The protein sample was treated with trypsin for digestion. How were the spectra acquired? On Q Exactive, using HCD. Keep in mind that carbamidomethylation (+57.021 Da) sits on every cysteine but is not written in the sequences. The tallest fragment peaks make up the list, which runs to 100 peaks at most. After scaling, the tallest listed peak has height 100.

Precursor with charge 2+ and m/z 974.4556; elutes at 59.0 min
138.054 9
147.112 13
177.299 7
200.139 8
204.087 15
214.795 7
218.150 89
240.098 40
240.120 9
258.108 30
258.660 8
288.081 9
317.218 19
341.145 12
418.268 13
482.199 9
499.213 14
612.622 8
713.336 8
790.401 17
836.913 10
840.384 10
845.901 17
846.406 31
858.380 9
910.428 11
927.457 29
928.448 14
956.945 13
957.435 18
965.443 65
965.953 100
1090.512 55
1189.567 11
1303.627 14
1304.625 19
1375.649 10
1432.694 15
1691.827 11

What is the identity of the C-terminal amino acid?
K, that is, lysine.

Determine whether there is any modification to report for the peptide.
No, there is none to report.

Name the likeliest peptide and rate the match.
EQTGTGANVYHENETVAK
Confidence in the match: 0.99
Next best: n/a

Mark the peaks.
[(965.953, "parent-NH3²⁺"), (218.150, "y2"), (965.443, "parent-H2O²⁺"), (1090.512, "y9"), (240.098, "b2-H2O"), (846.406, "y16²⁺ isotope"), (258.108, "b2"), (927.457, "y8"), (1304.625, "y11 isotope"), (317.218, "y3"), (790.401, "y7"), (845.901, "y16²⁺"), (499.213, "b5-H2O"), (1303.627, "y11"), (147.112, "y1"), (418.268, "y4"), (341.145, "b3-H2O"), (910.428, "y8-NH3"), (1189.567, "y10"), (836.913, "y16-H2O²⁺"), (840.384, "b9-H2O"), (858.380, "b9"), (200.139, "y2-H2O")]

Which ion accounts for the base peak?
The ion parent-NH3²⁺ gives the peak at m/z 965.953; it corresponds to the whole peptide after loss of ammonia.

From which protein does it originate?
Vacuolar protein sorting-associated protein 26 (TRIADDRAFT_63173, B3RKP8, Trichoplax adhaerens), residues 206 to 223.

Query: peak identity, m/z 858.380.
The peak at m/z 858.380 is b9: the first 9 residues (EQTGTGANV), charge 1+.

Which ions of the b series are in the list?
b2 and b9.